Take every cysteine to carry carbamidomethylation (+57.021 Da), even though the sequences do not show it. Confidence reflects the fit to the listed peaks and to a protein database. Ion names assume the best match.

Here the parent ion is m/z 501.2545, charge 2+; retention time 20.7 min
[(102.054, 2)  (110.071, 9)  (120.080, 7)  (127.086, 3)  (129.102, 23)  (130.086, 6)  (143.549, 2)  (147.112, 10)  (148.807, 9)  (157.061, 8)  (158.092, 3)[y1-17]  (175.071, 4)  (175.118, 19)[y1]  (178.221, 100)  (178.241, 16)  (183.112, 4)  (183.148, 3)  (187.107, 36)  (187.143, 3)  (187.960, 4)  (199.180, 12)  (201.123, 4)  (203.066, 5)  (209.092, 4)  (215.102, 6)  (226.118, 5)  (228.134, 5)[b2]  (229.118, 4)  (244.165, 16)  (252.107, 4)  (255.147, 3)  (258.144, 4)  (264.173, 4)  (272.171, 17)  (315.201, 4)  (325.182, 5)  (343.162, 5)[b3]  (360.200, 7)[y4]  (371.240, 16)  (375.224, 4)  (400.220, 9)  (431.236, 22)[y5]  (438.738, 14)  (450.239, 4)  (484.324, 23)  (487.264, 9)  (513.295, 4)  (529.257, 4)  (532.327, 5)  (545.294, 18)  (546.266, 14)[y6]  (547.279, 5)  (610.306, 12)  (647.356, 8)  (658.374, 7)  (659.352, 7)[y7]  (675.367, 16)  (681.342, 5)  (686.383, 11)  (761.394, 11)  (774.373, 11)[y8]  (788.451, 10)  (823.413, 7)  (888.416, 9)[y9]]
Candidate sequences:
1. INDLDAGAGR, 0.99
PTMs: none
Molecular formula: C40H68N14O16
Calculated monoisotopic mass: 1000.4938 Da
Error: +0.7 ppm
Cleavages seen: 7 of 9
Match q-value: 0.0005
Neutral mass: 1000.494 Da
Termini: one end was not made by the enzyme

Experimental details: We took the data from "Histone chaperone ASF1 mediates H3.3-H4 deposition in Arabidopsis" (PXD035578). This sample is of Arabidopsis thaliana origin. Sample details: strain: Col-0; method: IP-MS, 140 min gradient, Orbitrap. enzyme=trypsin. Peptide fragmentation: HCD.